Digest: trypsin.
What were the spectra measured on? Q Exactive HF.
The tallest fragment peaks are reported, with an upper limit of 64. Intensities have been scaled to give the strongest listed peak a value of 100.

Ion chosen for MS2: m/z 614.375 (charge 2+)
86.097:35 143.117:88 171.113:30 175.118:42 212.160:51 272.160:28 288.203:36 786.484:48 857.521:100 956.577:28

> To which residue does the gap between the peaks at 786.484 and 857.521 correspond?
Here the gap is 71.037, a match for alanine (A) with its residue mass of 71.037.

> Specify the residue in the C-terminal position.
R (arginine).

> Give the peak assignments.
175.118: y1 +R, 288.203: y2 +L, 786.484: y6, 857.521: y7 +A, 171.113: b2 +GL, 272.160: b3 +T, 143.117: a2, 86.097: immonium L/I

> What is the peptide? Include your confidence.
GLTVAQLKELR [secure, 99%]

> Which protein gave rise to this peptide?
50S ribosomal protein L10 (rplJ, A0ACD4B453, Microbacterium maritypicum), residues 28 to 38.

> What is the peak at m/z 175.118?
m/z 175.118 is identified as y1, representing the last residue (R), charge 1+.

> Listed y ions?
y1, y2, y6 and y7.